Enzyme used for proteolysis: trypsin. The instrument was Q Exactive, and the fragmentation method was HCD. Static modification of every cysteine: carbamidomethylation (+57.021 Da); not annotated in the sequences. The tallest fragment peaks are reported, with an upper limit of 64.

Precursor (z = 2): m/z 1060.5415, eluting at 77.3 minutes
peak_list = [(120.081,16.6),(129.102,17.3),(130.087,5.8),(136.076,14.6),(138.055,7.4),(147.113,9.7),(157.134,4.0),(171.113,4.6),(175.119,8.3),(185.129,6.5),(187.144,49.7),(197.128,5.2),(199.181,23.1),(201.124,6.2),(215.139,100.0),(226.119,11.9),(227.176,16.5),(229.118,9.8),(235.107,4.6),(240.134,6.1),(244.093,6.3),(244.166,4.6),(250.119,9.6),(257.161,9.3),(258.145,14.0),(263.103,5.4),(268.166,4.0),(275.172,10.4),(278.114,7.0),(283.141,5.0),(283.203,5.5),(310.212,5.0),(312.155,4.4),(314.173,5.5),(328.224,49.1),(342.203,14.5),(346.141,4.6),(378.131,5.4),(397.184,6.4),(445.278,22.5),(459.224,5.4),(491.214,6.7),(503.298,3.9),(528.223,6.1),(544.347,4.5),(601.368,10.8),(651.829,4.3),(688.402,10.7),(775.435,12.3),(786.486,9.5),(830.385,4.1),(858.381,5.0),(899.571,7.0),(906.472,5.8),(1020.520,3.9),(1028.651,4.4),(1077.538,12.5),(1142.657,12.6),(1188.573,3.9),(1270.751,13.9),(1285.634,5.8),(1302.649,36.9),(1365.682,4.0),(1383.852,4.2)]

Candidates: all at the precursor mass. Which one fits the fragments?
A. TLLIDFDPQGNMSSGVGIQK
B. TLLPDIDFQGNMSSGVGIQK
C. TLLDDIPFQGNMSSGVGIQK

Best fit: A
Matching the b and y ions to the spectrum gives 14 for A, 12 for B and 12 for C.

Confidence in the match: 99%
Annotation: 120.081 is imm(F) | 129.102 is y1-H2O+ | 130.087 is y1-NH3+ | 147.113 is y1+ | 171.113 is GI internal | 187.144 is a2+ | 197.128 is b2-H2O+ | 199.181 is LL-CO internal | 201.124 is ID-CO internal | 215.139 is b2+ | 226.119 is PQ internal | 227.176 is LL internal | 229.118 is ID internal | 235.107 is DF-CO internal | 257.161 is y2-H2O+ | 258.145 is y2-NH3+ | 263.103 is DF internal | 275.172 is y2+ | 283.141 is PQG internal | 310.212 is b3-H2O+ | 328.224 is b3+ | 342.203 is LID internal | 378.131 is DFD internal | 397.184 is PQGN internal | 445.278 is y4+ | 491.214 is IDFD internal | 528.223 is PQGNM internal | 544.347 is y5+ | 601.368 is y6+ | 651.829 is y13++ | 688.402 is y7+ | 775.435 is y8+ | 906.472 is y9+ | 1020.520 is y10+ | 1077.538 is y11+ | 1188.573 is y12-NH3+ | 1285.634 is y13-NH3+ | 1302.649 is y13+